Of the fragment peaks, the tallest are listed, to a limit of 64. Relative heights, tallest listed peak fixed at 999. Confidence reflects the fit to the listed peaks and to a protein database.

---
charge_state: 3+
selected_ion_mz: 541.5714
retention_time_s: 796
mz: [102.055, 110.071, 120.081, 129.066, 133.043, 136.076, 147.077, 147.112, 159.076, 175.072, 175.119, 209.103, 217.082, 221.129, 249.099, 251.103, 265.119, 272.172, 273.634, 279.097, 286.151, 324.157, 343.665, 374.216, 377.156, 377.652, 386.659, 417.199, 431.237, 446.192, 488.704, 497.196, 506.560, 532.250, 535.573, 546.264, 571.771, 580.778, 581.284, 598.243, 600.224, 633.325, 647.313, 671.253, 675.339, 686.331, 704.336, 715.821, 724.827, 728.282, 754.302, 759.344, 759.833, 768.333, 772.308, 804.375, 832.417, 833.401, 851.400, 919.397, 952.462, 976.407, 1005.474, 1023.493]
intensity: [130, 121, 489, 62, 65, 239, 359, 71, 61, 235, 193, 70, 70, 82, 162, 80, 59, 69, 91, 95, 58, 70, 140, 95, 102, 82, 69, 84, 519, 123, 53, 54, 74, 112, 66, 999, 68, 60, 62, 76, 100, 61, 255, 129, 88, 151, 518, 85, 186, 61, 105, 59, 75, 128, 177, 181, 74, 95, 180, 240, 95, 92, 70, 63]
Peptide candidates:
1. SSC(cam)QHATFGTN(deam)GAQR | very high, 99%
PTMs: carbamidomethylation on C3 and deamidation on N11; Chemical formula: C64H99N23O25S; Monoisotopic mass: 1621.6903 Da; Explained intensity: 77%; Backbone bonds with an ion: 12 of 14; Order taken from the database: C3-Q4, A13-Q14
Assignments: y1 = 175.119, y3 = 374.216, y4 = 431.237, y5 = 546.264, y5(2+) = 273.634, y6 = 647.313, y6(2+) = 324.157, y7 = 704.336, y8 = 851.400, y9 = 952.462, y10 = 1023.493, y11(2+) = 580.778, y13(2+) = 724.827, y14(2+) = 768.333, b2 = 175.072, b5 = 600.224, b6 = 671.253, b7 = 772.308, b7(2+) = 386.659, b9 = 976.407, b9(2+) = 488.704, y2-NH3 = 286.151, y5-NH3(2+) = 265.119, y7-H2O = 686.331, y7-H2O(2+) = 343.665, y8-H2O = 833.401, y8-H2O(2+) = 417.199, y10-H2O = 1005.474, y11-H2O(2+) = 571.771, y13-H2O(2+) = 715.821, y14-H2O(2+) = 759.344, y14-NH3(2+) = 759.833, b7-H2O = 754.302, b7-H2O(2+) = 377.652, a2 = 147.077, precursor-H2O(3+) = 535.573, GA internal = 129.066, GT internal = 159.076, HA internal = 209.103, TN(deam) internal = 217.082, C(cam)QHA internal = 497.196, immonium H = 110.071, immonium F = 120.081, immonium C(cam) = 133.043, y11(2+) iso1 = 581.284

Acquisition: Taxon: Homo sapiens. Fragmentation type: HCD.